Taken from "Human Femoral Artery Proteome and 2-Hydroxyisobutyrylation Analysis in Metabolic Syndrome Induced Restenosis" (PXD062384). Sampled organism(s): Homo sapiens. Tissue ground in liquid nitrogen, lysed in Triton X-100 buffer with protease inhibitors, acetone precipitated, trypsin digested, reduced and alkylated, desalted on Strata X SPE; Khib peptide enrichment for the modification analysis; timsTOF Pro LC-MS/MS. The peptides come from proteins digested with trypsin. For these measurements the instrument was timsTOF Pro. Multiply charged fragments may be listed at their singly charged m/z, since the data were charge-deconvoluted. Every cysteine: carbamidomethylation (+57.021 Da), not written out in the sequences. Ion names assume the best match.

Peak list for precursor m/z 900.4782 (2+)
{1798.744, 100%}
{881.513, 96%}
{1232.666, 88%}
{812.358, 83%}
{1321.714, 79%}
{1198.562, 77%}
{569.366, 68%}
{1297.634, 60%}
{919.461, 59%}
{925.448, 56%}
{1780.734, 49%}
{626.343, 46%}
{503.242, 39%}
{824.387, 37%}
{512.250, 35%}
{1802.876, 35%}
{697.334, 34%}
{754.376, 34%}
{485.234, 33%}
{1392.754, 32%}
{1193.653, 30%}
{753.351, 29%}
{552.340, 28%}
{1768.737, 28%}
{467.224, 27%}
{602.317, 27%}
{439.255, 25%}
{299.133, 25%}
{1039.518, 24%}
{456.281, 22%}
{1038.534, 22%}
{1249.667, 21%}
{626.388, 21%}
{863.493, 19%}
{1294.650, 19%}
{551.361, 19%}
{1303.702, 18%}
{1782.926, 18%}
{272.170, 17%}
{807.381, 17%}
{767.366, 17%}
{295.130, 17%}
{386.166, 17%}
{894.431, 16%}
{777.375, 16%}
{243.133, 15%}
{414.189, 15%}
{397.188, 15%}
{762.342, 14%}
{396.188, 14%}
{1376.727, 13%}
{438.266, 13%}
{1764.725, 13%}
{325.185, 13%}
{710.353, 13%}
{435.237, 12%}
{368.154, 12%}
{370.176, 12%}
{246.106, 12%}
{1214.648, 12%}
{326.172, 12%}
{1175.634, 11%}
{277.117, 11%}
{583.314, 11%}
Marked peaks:
- 295.130: y2 +EF
- 919.461: y9
- 456.281: b4
- 569.366: b5 +L
- 626.388: b6 +G
- 881.513: b9 +GPT
- 1193.653: b12 +PNT
- 1321.714: b14 +GA
- 1392.754: b15 +A
- 277.117: y2-H2O
- 325.185: b3-H2O
- 326.172: b3-NH3
- 438.266: b4-H2O
- 439.255: b4-NH3
- 551.361: b5-H2O
- 552.340: b5-NH3
- 863.493: b9-H2O
- 1175.634: b12-H2O
- 1232.666: b13-H2O
- 1303.702: b14-H2O
- 370.176: internal PNTG
- 512.250: internal PNTGAA
Rank 1: QLTLLGGPTPNTGAALEF
Confidence in the match: probable
Modifications: none; Calculated monoisotopic mass: 1798.9465 Da; Share of listed intensity explained: 38%; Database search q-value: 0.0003; Protein match: Collagen alpha-3(VI) chain (COL6A3, P12111); Neutral mass: 1798.942 Da; Specificity: one end was not made by the enzyme; Residues whose order the peaks leave open: Q1-L4, G7-T9, P10-T12, G13-A14, E17-F18